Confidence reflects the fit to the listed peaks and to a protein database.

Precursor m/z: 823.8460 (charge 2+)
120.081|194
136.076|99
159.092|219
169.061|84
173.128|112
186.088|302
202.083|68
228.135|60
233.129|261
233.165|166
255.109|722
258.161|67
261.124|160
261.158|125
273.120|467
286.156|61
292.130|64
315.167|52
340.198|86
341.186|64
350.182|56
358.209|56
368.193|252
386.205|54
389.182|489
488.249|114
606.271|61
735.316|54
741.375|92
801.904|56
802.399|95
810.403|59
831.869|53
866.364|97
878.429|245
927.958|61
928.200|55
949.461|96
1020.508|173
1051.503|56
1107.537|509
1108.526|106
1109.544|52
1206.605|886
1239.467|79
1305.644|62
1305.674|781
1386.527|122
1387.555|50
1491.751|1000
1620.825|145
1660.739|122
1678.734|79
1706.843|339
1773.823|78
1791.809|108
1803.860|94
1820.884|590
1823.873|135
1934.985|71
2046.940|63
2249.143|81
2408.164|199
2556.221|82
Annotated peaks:
- 120.081: Imm-F
- 233.165: a2
- 261.158: b2
- 606.271: y5
- 735.316: y6
- 866.364: y7
- 1239.467: y10
- 1386.527: y11
Leading candidate: FLFDEEMEQMDGR
ID confidence: 70%
Observed mass: 1645.677 Da

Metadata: The sample was taken from Homo sapiens. Digestion of the proteins employed trypsin. The experiment used LTQ Orbitrap Elite as its mass spectrometer. These are deconvoluted peaks, so an ion of higher charge, the precursor included, can appear at its 1+ m/z.